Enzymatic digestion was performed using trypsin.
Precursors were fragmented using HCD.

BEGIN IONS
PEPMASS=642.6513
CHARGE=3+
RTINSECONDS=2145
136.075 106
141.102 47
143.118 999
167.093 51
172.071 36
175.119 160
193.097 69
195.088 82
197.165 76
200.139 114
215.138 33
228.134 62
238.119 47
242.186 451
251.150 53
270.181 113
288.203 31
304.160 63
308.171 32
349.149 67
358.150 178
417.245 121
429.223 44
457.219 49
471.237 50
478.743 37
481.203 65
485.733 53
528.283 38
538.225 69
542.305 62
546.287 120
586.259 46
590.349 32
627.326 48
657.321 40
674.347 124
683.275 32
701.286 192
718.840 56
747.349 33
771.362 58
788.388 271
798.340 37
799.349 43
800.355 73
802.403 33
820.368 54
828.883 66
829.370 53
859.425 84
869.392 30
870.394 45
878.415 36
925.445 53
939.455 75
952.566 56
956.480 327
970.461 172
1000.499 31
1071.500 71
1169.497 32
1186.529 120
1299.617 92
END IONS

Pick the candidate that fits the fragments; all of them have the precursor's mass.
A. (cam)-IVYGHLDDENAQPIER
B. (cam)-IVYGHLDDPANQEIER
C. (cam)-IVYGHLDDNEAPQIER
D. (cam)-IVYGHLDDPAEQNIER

B, namely (cam)-IVYGHLDDPANQEIER. Ion matches (b and y): 16 for A, 20 for B, 16 for C and 18 for D.

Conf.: 85%
Peak assignments: [(175.119, "y1"), (304.160, "y2"), (417.245, "y3"), (546.287, "y4"), (674.347, "y5"), (788.388, "y6"), (859.425, "y7"), (956.480, "y8"), (478.743, "y8 2+"), (1071.500, "y9"), (1186.529, "y10"), (1299.617, "y11"), (718.840, "y12 2+"), (747.349, "y13 2+"), (828.883, "y14 2+"), (878.415, "y15 2+"), (270.181, "b2"), (627.326, "b5"), (970.461, "b8"), (485.733, "b8 2+"), (657.321, "y5-NH3"), (771.362, "y6-NH3"), (939.455, "y8-NH3"), (1169.497, "y10-NH3"), (820.368, "y14-NH3 2+"), (143.118, "a1"), (242.186, "a2"), (167.093, "internal GH-CO"), (195.088, "internal GH"), (251.150, "internal HL"), (308.171, "internal GHL"), (358.150, "internal YGH"), (457.219, "internal VYGH"), (471.237, "internal YGHL"), (481.203, "internal HLDD"), (136.075, "Imm-Y")]